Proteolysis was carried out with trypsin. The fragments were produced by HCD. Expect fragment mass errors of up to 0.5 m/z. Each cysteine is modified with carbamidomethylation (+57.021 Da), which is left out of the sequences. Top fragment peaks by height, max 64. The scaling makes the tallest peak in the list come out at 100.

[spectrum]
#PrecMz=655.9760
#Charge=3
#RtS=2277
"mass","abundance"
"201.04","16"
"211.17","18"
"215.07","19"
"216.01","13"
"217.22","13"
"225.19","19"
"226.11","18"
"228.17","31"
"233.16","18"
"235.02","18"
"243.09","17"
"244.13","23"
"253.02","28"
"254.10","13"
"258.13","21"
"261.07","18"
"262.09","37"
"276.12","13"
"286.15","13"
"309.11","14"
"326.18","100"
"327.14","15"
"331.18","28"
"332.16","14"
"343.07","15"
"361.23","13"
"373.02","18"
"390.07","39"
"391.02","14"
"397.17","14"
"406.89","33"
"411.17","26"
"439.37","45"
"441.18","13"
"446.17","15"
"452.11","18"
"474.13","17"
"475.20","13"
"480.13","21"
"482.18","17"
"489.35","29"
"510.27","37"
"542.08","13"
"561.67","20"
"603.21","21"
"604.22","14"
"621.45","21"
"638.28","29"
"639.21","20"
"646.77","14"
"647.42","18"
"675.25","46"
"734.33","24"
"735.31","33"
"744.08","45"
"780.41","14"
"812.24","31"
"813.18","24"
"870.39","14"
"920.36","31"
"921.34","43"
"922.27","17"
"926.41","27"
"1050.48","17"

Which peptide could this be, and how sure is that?
NLDHPIDDSFHWVNEK [0.99]

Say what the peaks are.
{"b2": 228.17, "y2": 276.12, "b3": 343.07, "y3": 390.07, "y3 M+1": 391.02, "y6++": 406.89, "b4": 480.13, "y5": 675.25, "y12++": 744.08, "y6 or y13++": 812.24, "b8": 920.36, "y15++": 926.41}

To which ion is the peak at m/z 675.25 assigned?
m/z: 675.25 | Ion: y5 | Description: the last 5 residues (WVNEK), charge 1+

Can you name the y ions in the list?
y2, y3, y5, y6, y12 and y15.